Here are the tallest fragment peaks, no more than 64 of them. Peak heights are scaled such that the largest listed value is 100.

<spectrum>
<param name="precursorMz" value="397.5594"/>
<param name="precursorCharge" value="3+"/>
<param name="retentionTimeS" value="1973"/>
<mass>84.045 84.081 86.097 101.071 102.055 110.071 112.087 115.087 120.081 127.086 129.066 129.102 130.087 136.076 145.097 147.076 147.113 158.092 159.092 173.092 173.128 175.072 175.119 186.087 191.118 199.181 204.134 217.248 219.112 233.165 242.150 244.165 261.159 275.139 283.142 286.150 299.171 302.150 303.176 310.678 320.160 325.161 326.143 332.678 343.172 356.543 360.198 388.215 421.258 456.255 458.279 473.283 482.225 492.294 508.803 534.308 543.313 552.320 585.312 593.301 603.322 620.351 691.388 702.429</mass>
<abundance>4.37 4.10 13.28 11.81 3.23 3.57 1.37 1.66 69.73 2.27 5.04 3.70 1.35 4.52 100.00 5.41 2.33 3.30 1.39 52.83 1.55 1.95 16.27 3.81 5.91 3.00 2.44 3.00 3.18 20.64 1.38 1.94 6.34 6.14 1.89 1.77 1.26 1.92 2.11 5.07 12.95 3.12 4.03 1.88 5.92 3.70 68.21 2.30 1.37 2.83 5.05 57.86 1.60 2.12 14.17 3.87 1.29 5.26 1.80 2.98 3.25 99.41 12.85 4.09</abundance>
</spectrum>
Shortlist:
- SSTGRPIAFVR (confident)
Mods: none
Theoretical neutral mass: 1189.6568 Da
Explained intensity: 20%
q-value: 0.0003
Protein match: SRA stem-loop-interacting RNA-binding protein, mitochondrial (Slirp, Q9D8T7)
Observed mass: 1189.656 Da
Residues whose order the peaks leave open: G4-R5, P6-I7, F9-V10
Peaks accounted for:
m/z 86.097: L/I immonium
m/z 112.087: R-NH3 immonium
m/z 120.081: F immonium
m/z 147.076: a2
m/z 158.092: y1-NH3
m/z 175.072: b2
m/z 175.119: y1
m/z 421.258: y3
m/z 458.279: y8(2+)
m/z 492.294: y4
m/z 508.803: y9(2+)
m/z 543.313: y10-H2O(2+)
m/z 552.320: y10(2+)
m/z 702.429: y6
Probably mixed in: TAFLGQR, 2+, precursor 396.72. Ions: b2 173.092, y2 303.176, b3 320.160, y3 360.198, y4 473.283, y5 620.351, y6 691.388

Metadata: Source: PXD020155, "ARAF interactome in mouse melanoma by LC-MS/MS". The material is from Mus musculus. NP40 lysis; anti-ARAF immunoprecipitation with protein-A magnetic beads; on-bead trypsin/LysC digestion; C18 StageTip desalting; nanoLC on a 50 cm C18 column; Q Exactive HF-X, data-dependent top-20 HCD, label-free. Conditions of this sample: strain: NRAS-mutated mouse melanoma cells; material: cultured melanoma cells; medium: HAM F-12 with 10% fetal bovine serum; extract: anti-ARAF immunoprecipitation, on-bead tryptic digest. Protein cleavage by trypsin. Fragmentation was carried out by HCD, with Q Exactive HF-X as the instrument.